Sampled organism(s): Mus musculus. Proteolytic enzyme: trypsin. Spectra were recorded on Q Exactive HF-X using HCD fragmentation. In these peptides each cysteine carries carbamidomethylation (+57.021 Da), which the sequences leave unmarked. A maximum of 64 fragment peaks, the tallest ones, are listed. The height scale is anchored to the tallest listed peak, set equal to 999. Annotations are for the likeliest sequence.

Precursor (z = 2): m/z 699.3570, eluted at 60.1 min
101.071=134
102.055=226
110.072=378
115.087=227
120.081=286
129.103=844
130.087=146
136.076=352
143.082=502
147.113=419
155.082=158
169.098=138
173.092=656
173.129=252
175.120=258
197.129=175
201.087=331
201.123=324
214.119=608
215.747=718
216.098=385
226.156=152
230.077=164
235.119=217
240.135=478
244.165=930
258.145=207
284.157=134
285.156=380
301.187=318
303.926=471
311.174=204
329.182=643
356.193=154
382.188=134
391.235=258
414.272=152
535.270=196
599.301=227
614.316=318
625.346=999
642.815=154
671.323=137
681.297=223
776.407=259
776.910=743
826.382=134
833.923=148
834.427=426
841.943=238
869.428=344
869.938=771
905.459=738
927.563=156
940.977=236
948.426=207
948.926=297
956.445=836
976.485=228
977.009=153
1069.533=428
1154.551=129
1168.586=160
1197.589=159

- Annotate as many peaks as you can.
  imm E at 102.06, imm H at 110.07, imm F at 120.08, y1-H2O at 129.10, y1-NH3 at 130.09, y1 at 147.11, a2 at 173.13, b2 at 201.12, internal SGA at 216.10, y2-H2O at 226.16, b3-H2O at 240.14, y2 at 244.17, b3 at 258.15, a4 at 301.19, b4-H2O at 311.17, b4 at 329.18, internal PHF at 382.19, y3 at 391.24, y9++ at 535.27, y11++ at 599.30, y5 at 625.35, y12++ at 642.82, y8 at 956.45, y9 at 1069.53, b11 at 1154.55, y11 at 1197.59

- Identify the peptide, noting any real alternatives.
  LSGALSEDPHFPK (firm, 99%)

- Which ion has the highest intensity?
  m/z: 625.346 | Ion: y5 | Description: the last 5 residues (PHFPK), charge 1+

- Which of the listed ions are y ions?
  y1, y2, y3, y5, y8, y9, y11 and y12.